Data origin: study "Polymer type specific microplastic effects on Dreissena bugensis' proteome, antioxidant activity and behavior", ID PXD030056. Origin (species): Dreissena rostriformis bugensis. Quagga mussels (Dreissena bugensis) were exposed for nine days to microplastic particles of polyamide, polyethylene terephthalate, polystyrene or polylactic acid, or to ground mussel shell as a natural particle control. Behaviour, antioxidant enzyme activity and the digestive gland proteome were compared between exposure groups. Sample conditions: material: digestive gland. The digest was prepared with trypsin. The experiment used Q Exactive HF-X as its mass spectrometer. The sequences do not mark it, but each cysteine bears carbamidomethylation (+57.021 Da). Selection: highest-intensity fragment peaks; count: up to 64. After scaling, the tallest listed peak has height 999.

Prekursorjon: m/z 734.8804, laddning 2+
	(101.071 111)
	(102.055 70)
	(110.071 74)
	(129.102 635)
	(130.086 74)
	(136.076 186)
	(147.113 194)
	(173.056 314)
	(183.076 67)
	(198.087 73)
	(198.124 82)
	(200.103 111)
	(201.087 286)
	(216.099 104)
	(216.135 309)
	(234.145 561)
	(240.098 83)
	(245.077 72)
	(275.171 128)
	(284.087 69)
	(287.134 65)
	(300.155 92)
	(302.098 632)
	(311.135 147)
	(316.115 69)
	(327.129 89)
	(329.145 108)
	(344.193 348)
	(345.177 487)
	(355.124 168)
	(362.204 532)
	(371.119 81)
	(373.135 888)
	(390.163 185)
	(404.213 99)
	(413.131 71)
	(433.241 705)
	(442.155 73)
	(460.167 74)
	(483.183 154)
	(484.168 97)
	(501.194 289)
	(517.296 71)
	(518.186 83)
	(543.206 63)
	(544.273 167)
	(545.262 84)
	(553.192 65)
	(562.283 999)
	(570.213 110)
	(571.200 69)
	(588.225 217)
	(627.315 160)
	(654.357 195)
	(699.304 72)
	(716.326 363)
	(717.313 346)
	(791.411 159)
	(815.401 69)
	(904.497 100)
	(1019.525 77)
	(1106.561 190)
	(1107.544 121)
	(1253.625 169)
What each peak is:
  147.113 y1 +K
  275.171 y3 +GA
  404.213 y4 +E
  517.296 y5 +L
  654.357 y6 +H
  791.411 y7 +H
  904.497 y8 +L
  1019.525 y9 +D
  1106.561 y10 +S
  1253.625 y11 +F
  627.315 y11++
  216.135 b2 +SK
  815.401 b7
  129.102 y1-H2O
  130.086 y1-NH3
  198.124 b2-H2O
  102.055 immonium E
  110.071 immonium H
Interpretation: SKFSDLHHLEGAK (prob. 99%)
Formula: C65H101N19O20; Precursor error: -0.5 ppm; Share of listed intensity explained: 22%; Bonds covered: 10 of 12; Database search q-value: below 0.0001; Measured neutral mass: 1467.746 Da